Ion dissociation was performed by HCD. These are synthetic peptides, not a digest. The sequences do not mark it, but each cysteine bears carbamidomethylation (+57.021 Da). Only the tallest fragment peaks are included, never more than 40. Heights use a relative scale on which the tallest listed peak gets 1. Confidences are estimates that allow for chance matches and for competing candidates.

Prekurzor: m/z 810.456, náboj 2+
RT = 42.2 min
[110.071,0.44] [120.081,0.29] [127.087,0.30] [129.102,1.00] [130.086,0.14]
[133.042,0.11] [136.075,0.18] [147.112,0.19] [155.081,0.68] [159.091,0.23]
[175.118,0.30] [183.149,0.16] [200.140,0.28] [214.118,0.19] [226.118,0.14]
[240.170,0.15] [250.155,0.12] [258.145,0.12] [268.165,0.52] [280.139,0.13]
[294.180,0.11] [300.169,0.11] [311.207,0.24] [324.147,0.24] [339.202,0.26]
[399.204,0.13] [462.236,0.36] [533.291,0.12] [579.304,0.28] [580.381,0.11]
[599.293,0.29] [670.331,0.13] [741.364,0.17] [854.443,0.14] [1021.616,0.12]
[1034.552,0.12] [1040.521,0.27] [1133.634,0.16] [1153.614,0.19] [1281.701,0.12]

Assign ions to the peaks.
y1 +K = 147.112 | y3 +WE = 462.236 | y4 +H = 599.293 | y5 +A = 670.331 | y6 +A = 741.364 | y7 +L = 854.443 | y8 +W = 1040.521 | y9 +I = 1153.614 | y10 +K = 1281.701 | b2 +GP = 155.081 | b3 +L = 268.165 | b4 +A = 339.202 | b6 +KI = 580.381 | b10 = 1021.616 | y1-H2O = 129.102 | y1-NH3 = 130.086 | y2-H2O = 258.145 | b3-H2O = 250.155 | a2 = 127.087 | a3 = 240.170 | a4 = 311.207 | int AK = 200.140 | int AAH = 280.139 | int IW = 300.169 | int HW = 324.147 | Imm-H = 110.071 | Imm-W = 159.091

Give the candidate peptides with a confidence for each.
GPLAKIWLAAHWEK - 99%

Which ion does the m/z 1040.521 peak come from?
m/z 1040.521 = y8; the last 8 residues (WLAAHWEK), charge 1+.